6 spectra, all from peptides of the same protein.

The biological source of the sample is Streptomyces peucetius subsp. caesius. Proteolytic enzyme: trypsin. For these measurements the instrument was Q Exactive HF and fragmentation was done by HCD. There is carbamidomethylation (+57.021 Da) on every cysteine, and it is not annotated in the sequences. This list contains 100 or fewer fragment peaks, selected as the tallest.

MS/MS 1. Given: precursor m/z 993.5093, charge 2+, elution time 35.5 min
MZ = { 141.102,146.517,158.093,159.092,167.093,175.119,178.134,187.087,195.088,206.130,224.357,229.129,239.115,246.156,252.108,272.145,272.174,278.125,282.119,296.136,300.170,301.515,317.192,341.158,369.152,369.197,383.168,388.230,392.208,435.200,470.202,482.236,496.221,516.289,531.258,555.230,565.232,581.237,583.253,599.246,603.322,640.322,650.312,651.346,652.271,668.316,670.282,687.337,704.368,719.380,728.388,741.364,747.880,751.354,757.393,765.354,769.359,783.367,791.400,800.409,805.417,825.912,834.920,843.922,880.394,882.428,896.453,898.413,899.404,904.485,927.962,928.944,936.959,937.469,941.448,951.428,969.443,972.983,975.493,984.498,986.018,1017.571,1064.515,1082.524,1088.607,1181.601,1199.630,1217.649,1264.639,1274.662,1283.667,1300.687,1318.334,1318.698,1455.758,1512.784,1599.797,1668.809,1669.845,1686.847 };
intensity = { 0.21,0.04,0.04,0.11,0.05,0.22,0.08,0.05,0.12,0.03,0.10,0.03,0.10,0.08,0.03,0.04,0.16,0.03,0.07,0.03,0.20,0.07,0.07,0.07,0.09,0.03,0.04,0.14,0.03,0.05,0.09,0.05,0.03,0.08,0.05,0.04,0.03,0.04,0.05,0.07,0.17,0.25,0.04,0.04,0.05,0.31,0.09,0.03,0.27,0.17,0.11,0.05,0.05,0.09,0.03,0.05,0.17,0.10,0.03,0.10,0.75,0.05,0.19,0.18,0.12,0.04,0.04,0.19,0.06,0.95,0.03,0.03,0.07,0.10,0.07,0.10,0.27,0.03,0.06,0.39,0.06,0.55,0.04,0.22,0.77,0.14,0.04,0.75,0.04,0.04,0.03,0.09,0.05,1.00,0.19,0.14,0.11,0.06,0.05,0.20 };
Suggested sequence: LWSSGHTEAIVTTSQAAAR, almost certain, 99%
Marked peaks:
  175.119 y1
  246.156 y2
  317.192 y3
  388.230 y4
  516.289 y5
  603.322 y6
  704.368 y7
  805.417 y8
  904.485 y9
  1017.571 y10
  1088.607 y11
  1217.649 y12
  1318.698 y13
  1455.758 y14
  728.388 y14^2+
  1512.784 y15
  1599.797 y16
  800.409 y16^2+
  1686.847 y17
  843.922 y17^2+
  936.959 y18^2+
  300.170 b2
  531.258 b5
  668.316 b6
  769.359 b7
  898.413 b8
  969.443 b9
  1082.524 b10
  1181.601 b11
  158.093 y1-NH3
  229.129 y2-NH3
  687.337 y7-NH3
  1199.630 y12-H2O
  1300.687 y13-H2O
  651.346 y13-NH3^2+
  719.380 y14-H2O^2+
  747.880 y15-H2O^2+
  791.400 y16-H2O^2+
  834.920 y17-H2O^2+
  927.962 y18-H2O^2+
  369.197 b3-H2O
  650.312 b6-H2O
  751.354 b7-H2O
  880.394 b8-H2O
  951.428 b9-H2O
  1064.515 b10-H2O
  1264.639 b12-H2O
  272.174 a2
  640.322 a6
  741.364 a7
  941.448 a9
  984.498 prec-H2O^2+
  167.093 int. GH-CO
  195.088 int. GH
  239.115 int. HT
  278.125 int. GHT-H2O
  282.119 int. SGH
  296.136 int. GHT
  369.152 int. SSGH
  383.168 int. SGHT
  159.092 immonium W

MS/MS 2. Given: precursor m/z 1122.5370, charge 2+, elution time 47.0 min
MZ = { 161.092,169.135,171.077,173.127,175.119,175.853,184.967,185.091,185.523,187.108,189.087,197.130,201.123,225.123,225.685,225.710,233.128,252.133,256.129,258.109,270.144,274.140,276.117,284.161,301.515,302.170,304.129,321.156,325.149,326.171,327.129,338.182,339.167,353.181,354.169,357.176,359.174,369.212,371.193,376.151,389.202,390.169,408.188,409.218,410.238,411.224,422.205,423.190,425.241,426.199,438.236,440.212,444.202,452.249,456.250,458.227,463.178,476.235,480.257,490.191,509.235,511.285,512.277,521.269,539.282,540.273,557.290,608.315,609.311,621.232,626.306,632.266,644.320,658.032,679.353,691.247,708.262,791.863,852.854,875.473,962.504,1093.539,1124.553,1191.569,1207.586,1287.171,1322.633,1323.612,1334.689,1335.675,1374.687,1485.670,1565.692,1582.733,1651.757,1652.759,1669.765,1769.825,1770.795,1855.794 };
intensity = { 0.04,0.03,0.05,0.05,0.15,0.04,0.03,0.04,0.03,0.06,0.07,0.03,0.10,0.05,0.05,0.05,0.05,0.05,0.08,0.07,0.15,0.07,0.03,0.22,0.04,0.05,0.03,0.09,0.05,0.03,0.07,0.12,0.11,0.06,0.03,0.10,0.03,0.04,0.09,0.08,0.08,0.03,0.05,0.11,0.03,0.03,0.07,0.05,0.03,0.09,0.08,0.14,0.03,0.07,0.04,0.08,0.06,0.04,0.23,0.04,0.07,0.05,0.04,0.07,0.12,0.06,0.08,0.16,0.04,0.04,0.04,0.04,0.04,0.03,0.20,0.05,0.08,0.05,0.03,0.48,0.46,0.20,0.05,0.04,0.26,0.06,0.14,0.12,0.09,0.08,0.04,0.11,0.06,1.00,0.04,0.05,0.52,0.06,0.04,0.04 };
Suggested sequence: TSLSSVSPYDNMSPVAQAAYR, almost certain, 99%
Marked peaks:
  175.119 y1
  338.182 y2
  409.218 y3
  480.257 y4
  608.315 y5
  679.353 y6
  875.473 y8
  962.504 y9
  1093.539 y10
  1207.586 y11
  1485.670 y13
  1582.733 y14
  791.863 y14^2+
  1669.765 y15
  189.087 b2
  302.170 b3
  389.202 b4
  476.235 b5
  321.156 y2-NH3
  1651.757 y15-H2O
  171.077 b2-H2O
  284.161 b3-H2O
  371.193 b4-H2O
  458.227 b5-H2O
  557.290 b6-H2O
  644.320 b7-H2O
  161.092 a2
  169.135 int. PV-CO
  173.127 int. SL-CO
  185.091 int. SP
  187.108 int. SV
  197.130 int. PV
  201.123 int. SL
  256.129 int. SSV-H2O
  274.140 int. SSV
  376.151 int. PYD
  490.191 int. PYDN
  621.232 int. PYDNM
  708.262 int. PYDNMS
  1652.759 y15-H2O isotope

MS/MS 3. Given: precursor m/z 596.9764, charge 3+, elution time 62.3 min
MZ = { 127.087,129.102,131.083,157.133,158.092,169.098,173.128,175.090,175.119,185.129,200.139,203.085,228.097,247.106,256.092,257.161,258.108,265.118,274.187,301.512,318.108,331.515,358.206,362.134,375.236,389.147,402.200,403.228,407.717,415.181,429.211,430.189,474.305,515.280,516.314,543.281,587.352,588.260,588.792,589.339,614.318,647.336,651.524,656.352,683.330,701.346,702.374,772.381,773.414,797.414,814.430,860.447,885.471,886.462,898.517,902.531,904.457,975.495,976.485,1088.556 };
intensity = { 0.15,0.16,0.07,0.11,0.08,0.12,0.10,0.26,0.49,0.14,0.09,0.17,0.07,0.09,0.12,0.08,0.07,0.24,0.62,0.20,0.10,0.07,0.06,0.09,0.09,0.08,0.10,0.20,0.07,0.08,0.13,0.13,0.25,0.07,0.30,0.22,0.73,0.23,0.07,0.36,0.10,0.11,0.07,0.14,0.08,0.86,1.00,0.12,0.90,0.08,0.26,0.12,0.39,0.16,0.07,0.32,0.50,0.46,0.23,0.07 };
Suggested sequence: SAKDDALLAMADALEVR, almost certain, 99%
Marked peaks:
  175.119 y1
  274.187 y2
  403.228 y3
  516.314 y4
  587.352 y5
  702.374 y6
  773.414 y7
  904.457 y8
  975.495 y9
  402.200 b4
  588.260 b6
  701.346 b7
  814.430 b8
  407.717 b8^2+
  885.471 b9
  158.092 y1-NH3
  257.161 y2-NH3
  683.330 b7-H2O
  797.414 b8-NH3
  131.083 a2
  157.133 int. AL-CO
  175.090 int. AM-CO
  185.129 int. AL
  200.139 int. AK
  203.085 int. AM
  258.108 int. ADA
  389.147 int. AMAD
  415.181 int. DDAL
  430.189 int. AKDD

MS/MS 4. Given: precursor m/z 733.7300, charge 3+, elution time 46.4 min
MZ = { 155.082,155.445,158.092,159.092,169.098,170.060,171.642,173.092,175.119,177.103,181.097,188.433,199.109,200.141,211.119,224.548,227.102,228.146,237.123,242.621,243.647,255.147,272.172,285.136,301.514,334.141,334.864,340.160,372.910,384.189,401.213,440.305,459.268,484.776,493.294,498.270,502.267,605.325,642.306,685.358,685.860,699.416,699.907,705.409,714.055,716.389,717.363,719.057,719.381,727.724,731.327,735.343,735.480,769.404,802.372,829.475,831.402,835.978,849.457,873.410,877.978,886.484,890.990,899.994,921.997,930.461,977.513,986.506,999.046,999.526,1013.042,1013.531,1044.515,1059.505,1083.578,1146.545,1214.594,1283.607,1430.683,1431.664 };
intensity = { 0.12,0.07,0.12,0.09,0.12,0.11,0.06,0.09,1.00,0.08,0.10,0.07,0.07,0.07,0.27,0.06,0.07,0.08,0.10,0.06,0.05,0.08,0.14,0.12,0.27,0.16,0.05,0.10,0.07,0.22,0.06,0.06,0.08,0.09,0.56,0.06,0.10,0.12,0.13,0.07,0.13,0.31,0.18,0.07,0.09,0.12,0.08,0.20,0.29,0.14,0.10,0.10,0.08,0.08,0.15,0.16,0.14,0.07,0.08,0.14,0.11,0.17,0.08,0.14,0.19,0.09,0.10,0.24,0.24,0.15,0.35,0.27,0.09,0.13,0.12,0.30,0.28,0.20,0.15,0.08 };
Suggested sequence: AREAGTSEAIIDRLTLTPER, almost certain, 99%
Marked peaks:
  175.119 y1
  401.213 y3
  502.267 y4
  716.389 y6
  829.475 y7
  493.294 y8^2+
  699.416 y12^2+
  886.484 y16^2+
  921.997 y17^2+
  228.146 b2
  802.372 b8
  873.410 b9
  986.506 b10
  1214.594 b12
  685.860 b13^2+
  849.457 b16^2+
  899.994 b17^2+
  1013.042 b19^2+
  158.092 y1-NH3
  384.189 y3-NH3
  484.776 y8-NH3^2+
  1083.578 y9-NH3
  877.978 y16-NH3^2+
  977.513 y18-H2O^2+
  211.119 b2-NH3
  340.160 b3-NH3
  285.136 b6-NH3^2+
  890.990 b17-H2O^2+
  727.724 prec-H2O^3+
  181.097 int. TP-H2O
  199.109 int. TP
  227.102 int. PE
Likely co-fragmented peptide: ATYGFEVFHSEVNEEQGVR/3 at m/z 733.34, with b2 173.092, y4 459.268, y7 831.402, y8 930.461, y9 1059.505, y10 1146.545, y11 1283.607

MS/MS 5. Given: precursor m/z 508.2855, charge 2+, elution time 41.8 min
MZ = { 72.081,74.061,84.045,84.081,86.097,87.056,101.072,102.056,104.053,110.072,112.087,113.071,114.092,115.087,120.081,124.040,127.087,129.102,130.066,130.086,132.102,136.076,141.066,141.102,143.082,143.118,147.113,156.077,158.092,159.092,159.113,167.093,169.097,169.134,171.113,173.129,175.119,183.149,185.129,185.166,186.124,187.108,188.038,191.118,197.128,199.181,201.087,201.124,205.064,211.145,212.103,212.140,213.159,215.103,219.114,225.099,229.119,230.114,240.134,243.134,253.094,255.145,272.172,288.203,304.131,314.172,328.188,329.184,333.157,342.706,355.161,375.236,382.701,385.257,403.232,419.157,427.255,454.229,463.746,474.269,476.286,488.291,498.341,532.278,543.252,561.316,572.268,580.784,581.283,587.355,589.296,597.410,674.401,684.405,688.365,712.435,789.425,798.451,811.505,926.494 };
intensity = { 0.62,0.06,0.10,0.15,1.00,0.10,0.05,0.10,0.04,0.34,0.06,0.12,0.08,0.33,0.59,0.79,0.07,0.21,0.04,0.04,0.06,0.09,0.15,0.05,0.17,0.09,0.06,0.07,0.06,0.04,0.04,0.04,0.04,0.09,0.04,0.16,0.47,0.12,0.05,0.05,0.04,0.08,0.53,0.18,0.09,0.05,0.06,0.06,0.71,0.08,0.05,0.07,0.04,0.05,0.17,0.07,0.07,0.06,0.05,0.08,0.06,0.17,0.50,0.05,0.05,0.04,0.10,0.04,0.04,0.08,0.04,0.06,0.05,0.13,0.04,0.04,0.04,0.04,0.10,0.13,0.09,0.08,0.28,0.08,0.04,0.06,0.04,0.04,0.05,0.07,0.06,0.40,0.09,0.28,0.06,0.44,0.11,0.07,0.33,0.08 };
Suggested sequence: GM(ox)VDVLIPR, almost certain, 99%
Marked peaks:
  175.119 y1
  272.172 y2
  385.257 y3
  498.341 y4
  597.410 y5
  712.435 y6
  811.505 y7
  205.064 b2
  304.131 b3
  419.157 b4
  158.092 y1-NH3
  255.145 y2-NH3
  141.066 b2-CH4SO
  240.134 b3-CH4SO
  355.161 b4-CH4SO
  454.229 b5-CH4SO
  476.286 prec-CH4SO^2+
  314.172 int. VDV
  328.188 int. DVL
  427.255 int. VDVL
  72.081 immonium V
  86.097 immonium L/I
  104.053 immonium M
  112.087 immonium R-NH3
Likely co-fragmented peptide: FANPLAVER/2 at m/z 508.78, with b2 219.114, b3 333.157, y3 403.232, y4 474.269, y5 587.355, y6 684.405, y7 798.451

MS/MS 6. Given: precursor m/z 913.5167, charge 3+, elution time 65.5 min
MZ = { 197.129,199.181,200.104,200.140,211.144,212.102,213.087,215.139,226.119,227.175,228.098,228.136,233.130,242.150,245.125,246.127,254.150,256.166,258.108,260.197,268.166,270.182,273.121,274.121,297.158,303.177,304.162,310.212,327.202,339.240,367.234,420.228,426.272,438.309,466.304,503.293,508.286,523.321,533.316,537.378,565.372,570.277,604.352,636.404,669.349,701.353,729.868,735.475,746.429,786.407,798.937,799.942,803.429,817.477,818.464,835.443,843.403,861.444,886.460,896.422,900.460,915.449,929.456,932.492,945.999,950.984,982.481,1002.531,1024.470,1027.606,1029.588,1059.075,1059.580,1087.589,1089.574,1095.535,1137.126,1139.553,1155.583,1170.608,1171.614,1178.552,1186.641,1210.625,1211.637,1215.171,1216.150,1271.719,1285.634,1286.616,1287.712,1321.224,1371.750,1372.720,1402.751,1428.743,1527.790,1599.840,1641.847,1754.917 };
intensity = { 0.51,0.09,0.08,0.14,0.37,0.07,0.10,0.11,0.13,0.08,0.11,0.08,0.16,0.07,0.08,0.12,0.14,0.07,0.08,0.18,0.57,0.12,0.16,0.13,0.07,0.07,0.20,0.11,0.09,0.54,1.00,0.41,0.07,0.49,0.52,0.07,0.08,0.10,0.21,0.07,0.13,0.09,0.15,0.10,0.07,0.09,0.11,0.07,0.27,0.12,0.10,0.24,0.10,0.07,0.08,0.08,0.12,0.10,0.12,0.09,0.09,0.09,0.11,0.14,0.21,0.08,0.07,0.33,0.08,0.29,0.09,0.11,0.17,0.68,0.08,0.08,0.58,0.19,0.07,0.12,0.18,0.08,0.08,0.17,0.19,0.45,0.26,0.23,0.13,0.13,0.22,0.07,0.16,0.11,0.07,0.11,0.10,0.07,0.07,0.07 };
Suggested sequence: VPLGVVGIIYEARPNVTVDAAALCLK, almost certain, 99%
Marked peaks:
  260.197 y2
  420.228 y3
  533.316 y4
  604.352 y5
  746.429 y7
  861.444 y8
  1371.750 y13
  799.942 y15^2+
  945.999 y17^2+
  1002.531 y18^2+
  1059.075 y19^2+
  1087.589 y20^2+
  1137.126 y21^2+
  1186.641 y22^2+
  1215.171 y23^2+
  1271.719 y24^2+
  197.129 b2
  310.212 b3
  367.234 b4
  466.304 b5
  565.372 b6
  735.475 b8
  1059.580 b21-NH3^2+
  1287.712 b25-H2O^2+
  339.240 a4
  438.309 a5
  537.378 a6
  199.181 int. II-CO
  211.144 int. PL
  212.102 int. PN
  227.175 int. II
  246.127 int. LC-CO
  256.166 int. GVV
  258.108 int. DAA
  268.166 int. PLG
  270.182 int. LGV
  274.121 int. LC
  327.202 int. AAAL
  523.321 int. PLGVVG

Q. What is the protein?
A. Gamma-glutamyl phosphate reductase (proA, A0ABY6I536).

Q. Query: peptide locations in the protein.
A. TSLSSVSPYDNMSPVAQAAYR (2-22), SAKDDALLAMADALEVR (36-52), AREAGTSEAIIDRLTLTPER (67-86), VPLGVVGIIYEARPNVTVDAAALCLK (124-149), GMVDVLIPR (206-214), LWSSGHTEAIVTTSQAAAR (349-367).

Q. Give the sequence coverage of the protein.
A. 112 of 430 residues (26%).